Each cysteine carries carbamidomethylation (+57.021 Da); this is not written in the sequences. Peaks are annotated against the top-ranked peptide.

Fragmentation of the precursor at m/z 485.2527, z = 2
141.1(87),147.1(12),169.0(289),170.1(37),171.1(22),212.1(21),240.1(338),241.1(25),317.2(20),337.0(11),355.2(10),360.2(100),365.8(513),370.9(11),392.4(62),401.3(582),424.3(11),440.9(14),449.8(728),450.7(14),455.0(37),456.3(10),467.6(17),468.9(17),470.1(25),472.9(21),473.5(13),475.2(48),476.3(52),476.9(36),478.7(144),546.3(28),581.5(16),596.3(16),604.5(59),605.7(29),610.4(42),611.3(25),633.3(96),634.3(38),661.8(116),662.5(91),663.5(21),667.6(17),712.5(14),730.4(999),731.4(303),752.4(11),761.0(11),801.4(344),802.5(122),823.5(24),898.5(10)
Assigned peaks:
a2	141.1
y1	147.1
b2	169.0
a3	212.1
b3	240.1
y4	360.2
y8 2+	365.8
y9 2+	401.3
y10 2+	449.8
y5	475.2
p-H2O 2+	476.3
y6	546.3
b7	610.4
y7	633.3
y7 isotope	634.3
y8	730.4
y8 isotope	731.4
y9	801.4
y9 isotope	802.5
b10	823.5
Peptide call: APAPSADAAAK (99%)
Formula: C41H68N12O15
Calculated monoisotopic mass: 968.4927 Da
Precursor mass error: -1.9 ppm
Matched intensity: 83%
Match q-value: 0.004
From protein: 50S ribosomal protein L14, putative (Tb04.5E12.640, Q580C1)
Cleavage: one end was not made by the enzyme

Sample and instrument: The sample derives from Trypanosoma brucei brucei TREU927. The peptides result from digestion with trypsin. The peptides were measured on LTQ Orbitrap Elite. The fragment scans are low resolution (about ±0.5 m/z).